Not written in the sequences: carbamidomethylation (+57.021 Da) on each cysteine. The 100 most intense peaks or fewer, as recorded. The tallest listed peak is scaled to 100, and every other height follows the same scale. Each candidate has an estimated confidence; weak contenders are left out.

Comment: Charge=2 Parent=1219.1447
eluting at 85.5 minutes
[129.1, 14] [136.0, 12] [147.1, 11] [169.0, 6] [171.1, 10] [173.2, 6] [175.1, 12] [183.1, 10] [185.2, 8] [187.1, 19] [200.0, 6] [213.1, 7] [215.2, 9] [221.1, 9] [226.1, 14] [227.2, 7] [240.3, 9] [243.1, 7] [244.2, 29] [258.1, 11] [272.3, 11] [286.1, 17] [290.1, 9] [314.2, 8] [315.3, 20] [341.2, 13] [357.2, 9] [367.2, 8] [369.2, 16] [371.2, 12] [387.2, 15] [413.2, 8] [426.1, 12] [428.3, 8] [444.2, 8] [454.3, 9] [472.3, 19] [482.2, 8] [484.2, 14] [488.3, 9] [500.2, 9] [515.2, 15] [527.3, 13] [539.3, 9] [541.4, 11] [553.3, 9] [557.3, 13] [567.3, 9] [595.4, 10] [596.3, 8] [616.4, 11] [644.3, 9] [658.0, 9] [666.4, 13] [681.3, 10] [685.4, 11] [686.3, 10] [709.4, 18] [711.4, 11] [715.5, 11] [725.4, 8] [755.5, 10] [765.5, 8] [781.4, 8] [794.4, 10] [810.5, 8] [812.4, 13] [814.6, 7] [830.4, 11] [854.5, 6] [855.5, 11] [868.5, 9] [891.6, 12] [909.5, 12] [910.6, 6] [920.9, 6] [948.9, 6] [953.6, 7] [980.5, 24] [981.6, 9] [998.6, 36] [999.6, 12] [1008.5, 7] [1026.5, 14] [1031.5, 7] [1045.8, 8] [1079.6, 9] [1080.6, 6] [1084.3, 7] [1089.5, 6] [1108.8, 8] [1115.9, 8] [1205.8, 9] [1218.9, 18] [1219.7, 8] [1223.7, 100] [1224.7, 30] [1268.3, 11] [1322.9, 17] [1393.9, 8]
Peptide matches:
1) TIDGIADGSLTAVPQPSEGITVAPK, probability 99%
Mods: none
Elemental formula: C106H177N27O38
Calculated monoisotopic mass: 2436.2748 Da
Matched intensity: 42%
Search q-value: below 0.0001
Protein: Methionyl-tRNA formyltransferase (fmt, A0QWU2)
Peak assignments: 1223.7 is y12, 998.6 is y10, 1224.7 is y12 M+1, 244.2 is y2, 315.3 is y3, 187.1 is a2, 472.3 is a5, 1322.9 is y13, 369.2 is b4-H2O, 515.2 is y5, 387.2 is b4, 129.1 is y1-H2O, 226.1 is y2-H2O, 1026.5 is b11-H2O, 812.4 is b9-H2O, 999.6 is y10 M+1, 685.4 is y7, 830.4 is b9, 147.1 is y1, 715.5 is a8, 686.3 is b7, 500.2 is b5, 215.2 is b2, 553.3 is b6-H2O, 482.2 is b5-H2O, 725.4 is b8-H2O, 1393.9 is y14, 814.6 is y8

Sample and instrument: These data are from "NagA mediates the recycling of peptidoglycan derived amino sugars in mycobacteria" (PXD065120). Derived from Mycolicibacterium smegmatis. Experimental condition: material: whole cells; medium: Middlebrook 7H9; time: mid-exponential phase (OD600 0.8); genotype: nagA deletion mutant. Proteins were cut into peptides with trypsin. Instrument used: Orbitrap Fusion. Low-resolution MS/MS; allow 0.5 m/z on fragment masses.